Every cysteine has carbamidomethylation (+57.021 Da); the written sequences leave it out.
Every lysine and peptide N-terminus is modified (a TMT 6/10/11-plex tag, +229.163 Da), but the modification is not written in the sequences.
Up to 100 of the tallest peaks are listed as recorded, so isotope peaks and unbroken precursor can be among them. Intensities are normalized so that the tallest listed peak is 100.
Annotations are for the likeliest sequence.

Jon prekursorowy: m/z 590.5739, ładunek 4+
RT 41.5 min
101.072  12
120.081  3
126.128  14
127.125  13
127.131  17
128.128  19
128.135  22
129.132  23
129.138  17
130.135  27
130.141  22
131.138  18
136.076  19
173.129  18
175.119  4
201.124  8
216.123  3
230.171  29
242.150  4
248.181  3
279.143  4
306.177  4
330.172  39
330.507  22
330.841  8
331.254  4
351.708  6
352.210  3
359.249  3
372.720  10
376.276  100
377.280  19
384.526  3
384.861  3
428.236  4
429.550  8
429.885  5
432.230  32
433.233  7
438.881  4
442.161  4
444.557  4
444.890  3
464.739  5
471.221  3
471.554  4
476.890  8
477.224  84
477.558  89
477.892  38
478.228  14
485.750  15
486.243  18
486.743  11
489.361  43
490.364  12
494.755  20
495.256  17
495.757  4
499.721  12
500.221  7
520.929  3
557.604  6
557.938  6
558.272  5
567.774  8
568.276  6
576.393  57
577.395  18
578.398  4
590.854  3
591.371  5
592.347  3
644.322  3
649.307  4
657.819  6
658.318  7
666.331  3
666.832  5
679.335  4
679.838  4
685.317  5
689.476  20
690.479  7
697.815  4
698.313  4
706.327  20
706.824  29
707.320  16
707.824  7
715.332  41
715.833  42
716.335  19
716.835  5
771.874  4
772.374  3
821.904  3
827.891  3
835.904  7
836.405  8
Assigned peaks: y1 (376.276), y2 (489.361), y3 (576.393), y4 (689.476), b2 (432.230), b4++ (372.720), b6++ (494.755), b6+++ (330.172), b7+++ (384.526), b8++ (657.819), b8+++ (438.881), b9++ (715.332), b9+++ (477.224), b10++ (771.874), b11++ (835.904), b11+++ (557.604), y1-NH3 (359.249), b5-H2O++ (428.236), b6-H2O++ (485.750), b6-NH3++ (486.243), b7-NH3++ (567.774), b8-NH3++ (649.307), b9-H2O++ (706.327), b9-NH3++ (706.824), internal LS-CO (173.129), internal LS (201.124), internal IQ (242.150), internal DYY (442.161), Q immonium (101.072), Y immonium (136.076), tag ion (230.171), tag reporter (126.128), tag reporter (127.125), tag reporter (127.131), tag reporter (128.128), tag reporter (128.135), tag reporter (129.132), tag reporter (129.138), tag reporter (130.135), tag reporter (130.141), tag reporter (131.138), b6+++ isotope (330.507), b6+++ 2nd isotope (330.841), y1 isotope (377.280), b7+++ isotope (384.861), b2 isotope (433.233), b9+++ isotope (477.558), b9+++ 2nd isotope (477.892), b9+++ 3rd isotope (478.228), b6-NH3++ isotope (486.743), y2 isotope (490.364), b6++ isotope (495.256), b6++ 2nd isotope (495.757), b11+++ isotope (557.938), b11+++ 2nd isotope (558.272), b7-NH3++ isotope (568.276), y3 isotope (577.395), y3 2nd isotope (578.398), b8++ isotope (658.318), y4 isotope (690.479), b9-NH3++ isotope (707.320), b9-NH3++ 2nd isotope (707.824), b9++ isotope (715.833), b9++ 2nd isotope (716.335), b9++ 3rd isotope (716.835), b10++ isotope (772.374), b11++ isotope (836.405)
Assignment: SDRREDYYDIQLSIK (very high, 99%)
Mods: only the fixed ones
Elemental formula: C98[13C]8H169N25[15N]2O33
Calculated monoisotopic mass: 2358.2585 Da
Mass error: +3.4 ppm
Matched intensity: 90%
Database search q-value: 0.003
Protein match: Ubiquitin carboxyl-terminal hydrolase 7 (Usp7, Q6A4J8)
Protein's organism: Mus musculus

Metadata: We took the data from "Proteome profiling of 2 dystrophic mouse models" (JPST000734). Sample organism: Mus musculus. Conditions of this sample: strain: C57BL/6 background; material: tibialis anterior muscle; health: mixed: healthy and Duchenne muscular dystrophy models; time: 80 weeks of age; multiplexed genotypes: wild type, mdx, mdx52 (3 mice each); fraction: IEF fraction 54. The peptides result from digestion with trypsin. Measured on Q Exactive (HCD).